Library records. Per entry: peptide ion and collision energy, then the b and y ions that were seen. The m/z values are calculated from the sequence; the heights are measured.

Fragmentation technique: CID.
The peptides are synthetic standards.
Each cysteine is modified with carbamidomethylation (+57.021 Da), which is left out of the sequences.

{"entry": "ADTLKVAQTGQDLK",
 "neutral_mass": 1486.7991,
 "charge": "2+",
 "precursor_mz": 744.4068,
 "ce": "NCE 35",
 "mz": [260.197, 288.119, 350.205, 375.224, 395.209, 401.203, 414.235, 480.261, 493.269, 503.282, 529.298, 544.309, 557.299, 560.304, 600.851, 628.366, 651.375, 661.352, 671.354, 699.404, 708.888, 789.410, 827.462, 860.447, 928.510, 959.516, 985.531, 1087.611, 1113.590, 1200.695, 1228.617, 1301.742, 1341.701, 1416.769],
 "h": [19, 11, 1, 5, 1, 12, 4, 3, 4, 5, 12, 35, 3, 16, 17, 46, 91, 23, 5, 26, 23, 13, 16, 100, 7, 90, 8, 22, 9, 3, 58, 1, 11, 1],
 "label": ["y2", "b3", "b7(2+)", "y3", "y7(2+)", "b4", "b8(2+)", "y9(2+)", "b10(2+)", "y4", "b5", "y10(2+)", "b11(2+)", "y5", "y11(2+)", "b6", "y12(2+)", "y6", "b13(2+)", "b7", "y13(2+)", "y7", "b8", "y8", "b9", "y9", "b10", "y10", "b11", "y11", "b12", "y12", "b13", "y13"]}

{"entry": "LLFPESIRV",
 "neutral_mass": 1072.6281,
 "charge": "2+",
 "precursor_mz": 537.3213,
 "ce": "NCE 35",
 "mz": [227.175, 274.187, 302.177, 350.703, 374.244, 387.271, 424.237, 471.297, 474.303, 478.782, 480.779, 600.339, 603.346, 687.371, 700.399, 800.455, 847.467, 956.556, 960.551],
 "h": [29, 2, 1, 12, 27, 1, 100, 1, 2, 6, 1, 1, 2, 1, 92, 1, 42, 1, 1],
 "label": ["b2", "y2", "y5(2+)", "y6(2+)", "b3", "y3", "y7(2+)", "b4", "y4", "b8(2+)", "y8(2+)", "b5", "y5", "b6", "y6", "b7", "y7", "b8", "y8"]}

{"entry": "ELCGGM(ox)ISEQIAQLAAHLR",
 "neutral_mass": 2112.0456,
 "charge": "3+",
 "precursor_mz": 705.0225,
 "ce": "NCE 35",
 "mz": [213.135, 243.134, 248.653, 284.172, 288.203, 403.165, 425.262, 440.262, 460.186, 496.299, 517.208, 567.336, 664.243, 668.870, 680.420, 725.412, 777.327, 798.930, 827.441, 855.951, 864.359, 879.516, 913.432, 935.967, 993.402, 1120.659, 1121.460, 1234.544, 1249.701, 1305.581, 1336.733, 1653.874],
 "h": [1, 2, 1, 1, 1, 1, 1, 1, 2, 2, 1, 3, 8, 21, 3, 13, 1, 12, 24, 100, 1, 2, 1, 31, 2, 1, 1, 1, 1, 1, 1, 1],
 "label": ["y3(2+)", "b2", "y4(2+)", "y5(2+)", "y2", "b3", "y3", "y8(2+)", "b4", "y4", "b5", "y5", "b6", "y12(2+)", "y6", "y13(2+)", "b7", "y14(2+)", "y15(2+)", "y16(2+)", "b8", "y8", "b17(2+)", "y17(2+)", "b9", "y10", "b10", "b11", "y11", "b12", "y12", "y15"]}

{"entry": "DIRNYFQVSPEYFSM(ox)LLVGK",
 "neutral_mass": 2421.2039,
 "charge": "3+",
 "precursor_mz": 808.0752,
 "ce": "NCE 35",
 "mz": [229.118, 250.135, 265.189, 303.203, 382.223, 385.219, 405.201, 416.287, 469.230, 499.262, 518.764, 529.371, 537.289, 562.280, 601.810, 610.807, 650.336, 662.326, 675.328, 676.406, 693.852, 743.387, 756.859, 763.438, 809.394, 830.394, 873.910, 880.950, 910.507, 937.453, 947.427, 962.482, 1003.969, 1019.503, 1036.521, 1073.570, 1097.554, 1123.553, 1202.613, 1220.606, 1299.665, 1349.648, 1386.697, 1485.766, 1512.712, 1613.824, 1659.780, 1746.812],
 "h": [1, 1, 1, 42, 1, 2, 2, 17, 8, 2, 34, 10, 6, 66, 3, 3, 100, 8, 14, 14, 61, 16, 34, 30, 1, 19, 6, 2, 34, 26, 11, 1, 52, 1, 42, 22, 12, 82, 7, 1, 70, 3, 17, 2, 1, 1, 1, 1],
 "label": ["b2", "b4(2+)", "y5(2+)", "y3", "y7(2+)", "b3", "b6(2+)", "y4", "b7(2+)", "b4", "b8(2+)", "y5", "y9(2+)", "b9(2+)", "y10(2+)", "b10(2+)", "y11(2+)", "b5", "b11(2+)", "y6", "y12(2+)", "y13(2+)", "b12(2+)", "y7", "b6", "b13(2+)", "b14(2+)", "y15(2+)", "y8", "b7", "b15(2+)", "y16(2+)", "b16(2+)", "y17(2+)", "b8", "y9", "y18(2+)", "b9", "y10", "b10", "y11", "b11", "y12", "y13", "b12", "y14", "b13", "b14"]}

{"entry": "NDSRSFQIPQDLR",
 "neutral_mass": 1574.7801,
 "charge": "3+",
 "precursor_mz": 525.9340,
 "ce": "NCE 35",
 "mz": [175.119, 202.119, 230.077, 237.109, 266.148, 288.203, 314.674, 317.109, 354.159, 371.216, 403.230, 418.188, 435.246, 473.210, 474.730, 523.257, 531.289, 552.296, 560.242, 587.286, 628.341, 630.346, 644.799, 673.862, 701.341, 707.311, 731.376, 741.425, 835.369, 869.484, 948.453, 1016.552, 1103.584],
 "h": [1, 1, 3, 1, 1, 10, 56, 1, 1, 6, 2, 20, 2, 2, 66, 1, 2, 1, 1, 1, 100, 6, 6, 22, 3, 3, 4, 7, 16, 1, 21, 1, 1],
 "label": ["y1", "y3(2+)", "b2", "b4(2+)", "y4(2+)", "y2", "y5(2+)", "b3", "b6(2+)", "y6(2+)", "y3", "b7(2+)", "y7(2+)", "b4", "b8(2+)", "b9(2+)", "y4", "y9(2+)", "b5", "b10(2+)", "y5", "y10(2+)", "b11(2+)", "y11(2+)", "b12(2+)", "b6", "y12(2+)", "y6", "b7", "y7", "b8", "y8", "y9"]}

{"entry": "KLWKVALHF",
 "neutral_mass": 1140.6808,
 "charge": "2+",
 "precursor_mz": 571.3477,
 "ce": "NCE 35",
 "mz": [166.086, 242.186, 244.137, 303.145, 328.218, 416.229, 420.279, 428.266, 450.758, 487.266, 488.808, 507.300, 556.361, 586.335, 655.429, 714.430, 726.466, 839.550, 900.509, 976.609, 1013.593],
 "h": [4, 4, 1, 12, 1, 6, 1, 3, 7, 16, 100, 20, 11, 9, 6, 11, 4, 11, 20, 9, 14],
 "label": ["y1", "b2", "y4(2+)", "y2", "b5(2+)", "y3", "b7(2+)", "b3", "y7(2+)", "y4", "b8(2+)", "y8(2+)", "b4", "y5", "b5", "y6", "b6", "b7", "y7", "b8", "y8"]}

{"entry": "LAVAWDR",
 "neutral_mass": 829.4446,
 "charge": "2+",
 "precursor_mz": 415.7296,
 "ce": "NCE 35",
 "mz": [175.119, 185.128, 274.135, 284.197, 290.146, 323.669, 355.234, 359.188, 476.225, 541.313, 547.262, 646.331, 656.340, 717.368],
 "h": [1, 43, 1, 22, 4, 24, 18, 1, 37, 3, 54, 100, 2, 7],
 "label": ["y1", "b2", "y4(2+)", "b3", "y2", "y5(2+)", "b4", "y6(2+)", "y3", "b5", "y4", "y5", "b6", "y6"]}

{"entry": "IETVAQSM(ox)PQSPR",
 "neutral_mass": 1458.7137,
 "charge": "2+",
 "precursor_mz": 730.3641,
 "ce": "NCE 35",
 "mz": [243.134, 272.172, 344.182, 359.204, 366.179, 409.695, 443.250, 473.724, 487.262, 509.243, 514.287, 558.777, 584.315, 609.301, 642.346, 673.822, 818.383, 876.413, 946.441, 973.466, 1017.478, 1101.525, 1116.547, 1188.557, 1217.594, 1285.609, 1346.637],
 "h": [3, 16, 4, 14, 1, 1, 6, 2, 5, 3, 11, 3, 100, 12, 11, 2, 35, 33, 27, 1, 29, 12, 4, 14, 3, 1, 1],
 "label": ["b2", "y2", "b3", "y3", "y6(2+)", "y7(2+)", "b4", "y8(2+)", "y4", "y9(2+)", "b5", "y10(2+)", "y5", "y11(2+)", "b6", "y12(2+)", "y7", "b8", "y8", "b9", "y9", "b10", "y10", "b11", "y11", "b12", "y12"]}